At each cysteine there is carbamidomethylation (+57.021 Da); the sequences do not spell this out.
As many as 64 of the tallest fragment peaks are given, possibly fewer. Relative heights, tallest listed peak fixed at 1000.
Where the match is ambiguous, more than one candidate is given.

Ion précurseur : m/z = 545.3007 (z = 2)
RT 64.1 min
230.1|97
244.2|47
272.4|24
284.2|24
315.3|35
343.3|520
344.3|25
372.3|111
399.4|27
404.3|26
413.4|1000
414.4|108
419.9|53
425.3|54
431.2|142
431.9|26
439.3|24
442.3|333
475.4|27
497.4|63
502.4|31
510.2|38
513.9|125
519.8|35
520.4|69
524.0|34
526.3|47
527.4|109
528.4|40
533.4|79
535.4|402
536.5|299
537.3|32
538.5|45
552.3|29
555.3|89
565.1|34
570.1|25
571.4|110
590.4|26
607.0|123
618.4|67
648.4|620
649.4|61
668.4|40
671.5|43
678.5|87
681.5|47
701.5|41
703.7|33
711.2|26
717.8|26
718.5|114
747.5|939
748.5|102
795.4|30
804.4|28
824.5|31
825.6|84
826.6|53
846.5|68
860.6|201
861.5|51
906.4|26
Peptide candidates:
1. NDIVLYQPK (confidence 0.99)
Modifications: none | Molecular formula: C50H80N12O15 | Theoretical neutral mass: 1088.5866 Da | Explained intensity: 52%
Marked peaks: 230.1 -> b2; 244.2 -> y2; 315.3 -> a3; 343.3 -> b3; 372.3 -> y3; 425.3 -> b4-NH3; 442.3 -> b4; 535.4 -> y4; 555.3 -> b5; 648.4 -> y5; 649.4 -> y5 M+1; 701.5 -> b6-NH3; 718.5 -> b6; 747.5 -> y6; 748.5 -> y6 M+1; 846.5 -> b7; 860.6 -> y7; 861.5 -> y7 M+1

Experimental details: The biological source of the sample is Magallana gigas. The sample: material: gill mitochondria; extract: phosphoprotein-enriched mitochondrial proteins. Proteolytic enzyme: trypsin. The technique used to fragment the peptides was CID. MS2 resolution: low (0.5 m/z tolerance).